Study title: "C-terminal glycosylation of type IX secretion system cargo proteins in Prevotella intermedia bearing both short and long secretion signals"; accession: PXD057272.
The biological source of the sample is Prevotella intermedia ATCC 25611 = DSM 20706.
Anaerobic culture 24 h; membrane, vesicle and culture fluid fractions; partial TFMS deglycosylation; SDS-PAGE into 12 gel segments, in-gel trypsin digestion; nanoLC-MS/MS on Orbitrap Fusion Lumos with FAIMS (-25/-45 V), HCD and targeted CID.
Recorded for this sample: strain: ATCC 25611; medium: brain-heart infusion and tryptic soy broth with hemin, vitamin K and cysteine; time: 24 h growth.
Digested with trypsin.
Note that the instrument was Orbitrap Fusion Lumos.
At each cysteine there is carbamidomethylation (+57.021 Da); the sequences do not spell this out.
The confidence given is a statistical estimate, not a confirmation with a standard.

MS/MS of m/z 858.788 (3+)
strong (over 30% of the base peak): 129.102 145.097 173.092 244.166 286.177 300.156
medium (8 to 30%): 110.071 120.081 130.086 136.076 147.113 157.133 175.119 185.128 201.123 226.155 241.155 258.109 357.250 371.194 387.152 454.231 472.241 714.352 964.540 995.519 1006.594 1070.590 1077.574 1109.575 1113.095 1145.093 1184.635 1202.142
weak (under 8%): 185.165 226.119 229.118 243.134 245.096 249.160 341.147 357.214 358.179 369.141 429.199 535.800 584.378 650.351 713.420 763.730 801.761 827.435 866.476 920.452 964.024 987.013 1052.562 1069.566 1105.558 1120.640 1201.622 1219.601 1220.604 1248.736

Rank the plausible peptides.
TAIADIEEQYKKNPM[Oxidation]IEQVLPK
Chance of being right: 0.99

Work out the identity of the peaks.
129.10 is y1-H2O; 130.09 is y1-NH3; 136.08 is Y immonium; 145.10 is a2; 147.11 is y1; 157.13 is internal AI-CO; 173.09 is b2; 185.13 is internal AI; 201.12 is internal DI-CO; 226.16 is y2-H2O; 229.12 is internal DI; 243.13 is internal IE; 244.17 is y2; 245.10 is internal PM[Oxidation]; 258.11 is internal EQ; 286.18 is b3; 300.16 is internal IAD; 357.21 is b4; 357.25 is y3; 358.18 is internal PM[Oxidation]I; 369.14 is internal EEQ-H2O; 371.19 is internal IEQ; 387.15 is internal EEQ; 429.20 is internal ADIE; 454.23 is b5-H2O; 472.24 is b5; 535.80 is y9++; 584.38 is y5; 713.42 is y6; 714.35 is internal PM[Oxidation]IEQV; 763.73 is y19+++; 866.48 is y14++; 987.01 is y16-NH3++; 995.52 is y16++; 1006.59 is y9-CH4SO; 1070.59 is y9; 1113.10 is y19-CH4SO++; 1120.64 is y10-CH4SO; 1145.09 is y19++; 1184.64 is y10; 1248.74 is y11-CH4SO